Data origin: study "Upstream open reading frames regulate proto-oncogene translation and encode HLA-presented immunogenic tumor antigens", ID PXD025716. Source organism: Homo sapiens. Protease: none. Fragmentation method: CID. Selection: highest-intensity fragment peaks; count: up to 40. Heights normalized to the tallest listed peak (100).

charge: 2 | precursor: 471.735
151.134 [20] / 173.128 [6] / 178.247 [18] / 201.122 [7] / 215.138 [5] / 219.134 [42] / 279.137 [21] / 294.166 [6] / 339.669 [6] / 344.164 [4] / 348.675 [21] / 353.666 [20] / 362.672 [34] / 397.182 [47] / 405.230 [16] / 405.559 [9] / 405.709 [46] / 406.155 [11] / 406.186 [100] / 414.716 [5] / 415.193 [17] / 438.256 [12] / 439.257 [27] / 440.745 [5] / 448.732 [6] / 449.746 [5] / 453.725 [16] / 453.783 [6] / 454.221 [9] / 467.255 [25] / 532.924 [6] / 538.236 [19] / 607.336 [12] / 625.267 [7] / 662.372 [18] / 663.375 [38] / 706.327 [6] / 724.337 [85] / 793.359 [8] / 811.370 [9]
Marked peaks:
ion	m/z
y(2)	219.134
y(4)	405.230
b(2)	294.166
b(4)	538.236
b(5)	625.267
b(6)	724.337
b(6)++	362.672
b(7)	811.370
b(7)++	406.186
y(2)-H2O	201.122
b(6)-H2O	706.327
b(6)-H2O++	353.666
b(7)-H2O	793.359
b(7)-H2O++	397.182
Candidate peptides:
1. HREDSVSL	99%
Modifications: none; Matched intensity: 52%; Backbone bonds with an ion: 5 of 7; From protein: Transcription factor 12 (TCF12, Q99081); Taxon: Homo sapiens